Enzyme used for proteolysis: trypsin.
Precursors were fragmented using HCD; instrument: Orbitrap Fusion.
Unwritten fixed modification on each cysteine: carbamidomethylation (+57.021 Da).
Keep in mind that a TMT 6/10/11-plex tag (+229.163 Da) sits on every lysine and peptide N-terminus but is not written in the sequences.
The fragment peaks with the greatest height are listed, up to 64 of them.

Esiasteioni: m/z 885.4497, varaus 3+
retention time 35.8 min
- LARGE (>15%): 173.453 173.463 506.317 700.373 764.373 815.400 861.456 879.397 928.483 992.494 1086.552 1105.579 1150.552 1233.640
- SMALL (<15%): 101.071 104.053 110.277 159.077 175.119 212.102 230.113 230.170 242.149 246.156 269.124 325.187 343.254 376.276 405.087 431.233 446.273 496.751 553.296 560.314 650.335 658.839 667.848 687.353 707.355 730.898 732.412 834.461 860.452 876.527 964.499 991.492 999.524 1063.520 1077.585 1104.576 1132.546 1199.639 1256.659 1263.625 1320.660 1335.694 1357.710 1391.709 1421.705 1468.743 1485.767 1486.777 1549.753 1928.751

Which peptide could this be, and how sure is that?
IYPEEMIQTGISAIDGM(ox)NSIAR
Match probability: 0.90
Other contenders: IYPEEMIQTGISIADGM(ox)NSIAR [0.05]

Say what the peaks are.
b6 (992.494) | b5 (861.456) | b7 (1105.579) | y11-CH4SO (1086.552) | y8 (879.397) | y11 (1150.552) | b2 (506.317) | y7-CH4SO (700.373) | b8 (1233.640) | y8-CH4SO (815.400) | y9-CH4SO (928.483) | y7 (764.373) | y10-CH4SO (999.524) | immonium M (104.053) | y13-CH4SO (1256.659) | y14-CH4SO (1357.710) | y10 (1063.520) | b10 (1391.709) | b4 (732.412) | internal-QT-H2O (212.102) | y13 (1320.660) | b1 (343.254) | internal-IQ (242.149) | y1 (175.119) | y12-CH4SO (1199.639) | a7 (1077.585) | internal-QT (230.113) | y14 (1421.705) | a6 (964.499) | intact tag (230.170) | y12 (1263.625) | y5 (560.314) | internal-TG (159.077) | y15 (1549.753) | b11-H2O (1486.777) | y11-H2O (1132.546) | y4 (446.273) | immonium Q (101.071) | y6 (707.355) | y2 (246.156) | y15-CH4SO (1485.767)

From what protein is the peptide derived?
V-type proton ATPase subunit B, brain isoform (ATP6V1B2, P21281), residues 164 to 185.

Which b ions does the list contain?
b1, b2, b4, b5, b6, b7, b8 and b10.

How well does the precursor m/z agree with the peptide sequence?
With a calculated m/z of 885.4504, the error comes to -0.8 ppm.

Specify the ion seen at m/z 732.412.
m/z 732.412 is assigned as b4, that is, the first 4 residues (IYPE), charge 1+.